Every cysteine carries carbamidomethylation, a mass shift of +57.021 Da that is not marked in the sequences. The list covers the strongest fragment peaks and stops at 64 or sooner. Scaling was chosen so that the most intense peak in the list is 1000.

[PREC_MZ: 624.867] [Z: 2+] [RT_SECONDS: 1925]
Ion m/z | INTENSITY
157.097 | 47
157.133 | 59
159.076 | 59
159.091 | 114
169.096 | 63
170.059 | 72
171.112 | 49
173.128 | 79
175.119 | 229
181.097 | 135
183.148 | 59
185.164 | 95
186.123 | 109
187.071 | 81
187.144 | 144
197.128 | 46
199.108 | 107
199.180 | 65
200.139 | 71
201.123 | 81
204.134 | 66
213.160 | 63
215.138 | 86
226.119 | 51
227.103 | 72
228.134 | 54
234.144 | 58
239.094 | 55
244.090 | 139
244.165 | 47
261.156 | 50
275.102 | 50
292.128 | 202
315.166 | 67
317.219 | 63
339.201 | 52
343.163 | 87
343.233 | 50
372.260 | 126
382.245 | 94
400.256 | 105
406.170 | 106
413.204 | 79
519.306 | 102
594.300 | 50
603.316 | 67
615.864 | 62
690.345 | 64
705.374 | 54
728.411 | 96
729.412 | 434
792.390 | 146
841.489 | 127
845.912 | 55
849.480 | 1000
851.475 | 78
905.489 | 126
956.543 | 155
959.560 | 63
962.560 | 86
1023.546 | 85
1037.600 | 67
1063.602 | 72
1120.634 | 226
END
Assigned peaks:
y1+: 175.119
y7+: 849.480
y8+: 962.560
y9+: 1063.602
y10+: 1120.634
b2+: 186.123
b4+: 400.256
b2-NH3+: 169.096
b4-H2O+: 382.245
a4+: 372.260
precursor-H2O++: 615.864
Shortlist: {"KGTIPLSTYLR": 0.99}
PTMs: none
Chemical formula: C57H97N15O16
Monoisotopic mass: 1247.7238 Da
Intensity explained: 32%
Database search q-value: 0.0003

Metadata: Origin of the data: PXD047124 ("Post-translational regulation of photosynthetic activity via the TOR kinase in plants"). Sample organism: Nicotiana benthamiana. Experimental condition: material: leaf; treatment: biotin labelling; time: 2 h; extract: streptavidin enrichment of biotinylated proteins. The enzyme used for digestion was trypsin. Fragmentation: HCD; instrument: Q Exactive.